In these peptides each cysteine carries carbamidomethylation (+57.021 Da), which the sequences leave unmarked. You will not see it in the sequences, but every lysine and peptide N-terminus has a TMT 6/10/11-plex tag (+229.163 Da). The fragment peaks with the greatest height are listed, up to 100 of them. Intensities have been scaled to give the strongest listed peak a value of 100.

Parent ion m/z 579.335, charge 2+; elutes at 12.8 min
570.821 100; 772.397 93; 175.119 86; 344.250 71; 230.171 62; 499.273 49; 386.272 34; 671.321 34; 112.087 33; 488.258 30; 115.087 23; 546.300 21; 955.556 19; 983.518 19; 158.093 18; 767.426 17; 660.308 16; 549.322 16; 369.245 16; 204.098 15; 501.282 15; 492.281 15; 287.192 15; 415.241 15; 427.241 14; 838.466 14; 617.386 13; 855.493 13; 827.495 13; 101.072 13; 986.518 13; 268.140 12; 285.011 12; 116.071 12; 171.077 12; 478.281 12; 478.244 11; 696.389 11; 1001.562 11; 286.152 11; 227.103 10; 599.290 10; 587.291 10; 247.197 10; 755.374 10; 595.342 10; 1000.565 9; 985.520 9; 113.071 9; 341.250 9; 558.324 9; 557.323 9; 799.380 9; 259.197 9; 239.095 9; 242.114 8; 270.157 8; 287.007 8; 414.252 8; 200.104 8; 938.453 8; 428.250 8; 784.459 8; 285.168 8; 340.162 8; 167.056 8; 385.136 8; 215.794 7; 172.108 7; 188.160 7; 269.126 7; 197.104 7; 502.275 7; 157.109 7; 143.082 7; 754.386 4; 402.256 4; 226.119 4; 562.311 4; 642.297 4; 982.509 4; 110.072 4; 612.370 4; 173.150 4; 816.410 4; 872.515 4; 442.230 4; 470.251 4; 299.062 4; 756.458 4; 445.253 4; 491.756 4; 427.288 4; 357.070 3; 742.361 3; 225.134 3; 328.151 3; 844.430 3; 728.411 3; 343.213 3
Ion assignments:
* 175.119 = y1 +R
* 445.253 = y4 +AAQ
* 546.300 = y5 +T
* 772.397 = y7 +PE
* 386.272 = b1 +R
* 612.370 = b3 +PE
* 784.459 = b5 +TA
* 855.493 = b6 +A
* 428.250 = b6(2+)
* 492.281 = b7(2+) +Q
* 157.109 = y1-H2O
* 158.093 = y1-NH3
* 285.168 = y2-H2O
* 286.152 = y2-NH3
* 427.241 = y4-H2O
* 754.386 = y7-H2O
* 755.374 = y7-NH3
* 595.342 = b3-NH3
* 696.389 = b4-NH3
* 767.426 = b5-NH3
* 838.466 = b6-NH3
* 756.458 = a5
* 827.495 = a6
* 570.821 = precursor-NH3(2+)
* 328.151 = int. PET
* 101.072 = immonium Q
* 112.087 = immonium R-NH3
* 230.171 = cleaved tag
Hits:
1) RPETAAQR	secure
Modified residues: only the fixed ones; Chemical formula: C45[13C]4H85N16[15N]O15; Intensity explained: 45%; Protein match: ERO1-like protein alpha (Ero1a, Q8R180); Organism: Mus musculus

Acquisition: Sample from Mus musculus. Sample details: material: skeletal muscle. Protease: trypsin. The peptides were measured on Q Exactive HF.